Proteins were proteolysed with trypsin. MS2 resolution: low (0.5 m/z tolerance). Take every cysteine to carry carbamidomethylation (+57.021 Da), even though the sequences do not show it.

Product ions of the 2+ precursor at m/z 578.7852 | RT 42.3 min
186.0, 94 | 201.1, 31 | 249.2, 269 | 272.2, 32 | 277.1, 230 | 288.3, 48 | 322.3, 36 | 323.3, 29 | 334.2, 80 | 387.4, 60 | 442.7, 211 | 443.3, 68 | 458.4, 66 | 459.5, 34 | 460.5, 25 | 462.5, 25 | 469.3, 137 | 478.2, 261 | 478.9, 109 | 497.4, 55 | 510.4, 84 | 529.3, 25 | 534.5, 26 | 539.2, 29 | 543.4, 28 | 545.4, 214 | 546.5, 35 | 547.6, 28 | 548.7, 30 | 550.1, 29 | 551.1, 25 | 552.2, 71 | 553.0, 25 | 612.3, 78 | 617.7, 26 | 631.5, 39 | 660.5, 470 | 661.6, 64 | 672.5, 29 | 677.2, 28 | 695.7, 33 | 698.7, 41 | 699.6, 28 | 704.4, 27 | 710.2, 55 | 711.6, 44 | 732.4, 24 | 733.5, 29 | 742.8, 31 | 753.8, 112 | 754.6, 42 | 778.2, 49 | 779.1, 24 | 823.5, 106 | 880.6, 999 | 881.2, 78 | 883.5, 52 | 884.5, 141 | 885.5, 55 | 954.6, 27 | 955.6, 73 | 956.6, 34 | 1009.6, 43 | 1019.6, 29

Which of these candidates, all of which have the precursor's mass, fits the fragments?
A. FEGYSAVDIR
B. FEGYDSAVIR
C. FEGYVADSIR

B

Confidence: secure
Annotated peaks:
880.6	y8+
660.5	y6+
249.2	a2+
277.1	b2+
545.4	y5+
469.3	a4+
823.5	y7+
334.2	b3+
612.3	b5+
458.4	y4+
661.6	y6+ isotope
387.4	y3+
497.4	b4+
288.3	y2+
1009.6	y9+
546.5	y5+ isotope
954.6	a9+